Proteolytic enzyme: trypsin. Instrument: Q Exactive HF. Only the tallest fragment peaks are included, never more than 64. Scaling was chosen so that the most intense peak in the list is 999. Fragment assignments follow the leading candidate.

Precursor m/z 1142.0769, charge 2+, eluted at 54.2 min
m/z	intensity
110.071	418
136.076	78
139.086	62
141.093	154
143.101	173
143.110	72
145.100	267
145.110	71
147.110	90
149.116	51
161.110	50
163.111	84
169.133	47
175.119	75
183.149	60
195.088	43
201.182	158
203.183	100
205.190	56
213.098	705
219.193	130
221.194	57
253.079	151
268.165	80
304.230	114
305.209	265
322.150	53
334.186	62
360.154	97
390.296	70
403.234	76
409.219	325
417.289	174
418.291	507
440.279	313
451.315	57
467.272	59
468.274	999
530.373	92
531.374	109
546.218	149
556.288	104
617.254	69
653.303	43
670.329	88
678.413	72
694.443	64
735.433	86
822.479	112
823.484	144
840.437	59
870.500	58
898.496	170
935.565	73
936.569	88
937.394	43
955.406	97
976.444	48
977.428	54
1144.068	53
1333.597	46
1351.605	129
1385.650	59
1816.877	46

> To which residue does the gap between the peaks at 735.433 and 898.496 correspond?
Difference 163.063, in line with tyrosine (Y) (residue mass 163.063).

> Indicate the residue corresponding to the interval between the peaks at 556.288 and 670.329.
Spacing 114.041 -> asparagine (N), residue mass 114.043.

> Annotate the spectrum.
110.071 -> H immonium | 136.076 -> Y immonium | 195.088 -> y2-H2O | 213.098 -> y2 | 268.165 -> PLG internal | 334.186 -> PVH internal | 360.154 -> PFD internal | 409.219 -> y4 | 440.279 -> a1 | 468.274 -> b1 | 546.218 -> PFDAD internal | 556.288 -> y5 | 617.254 -> PFDADA internal | 653.303 -> y6-NH3 | 670.329 -> y6 | 678.413 -> b3 | 735.433 -> b4 | 840.437 -> y8 | 870.500 -> a5 | 898.496 -> b5 | 1385.650 -> y13

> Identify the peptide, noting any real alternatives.
#1 (+304.21)-YPLGYPFDADAVNFPVHG - 99%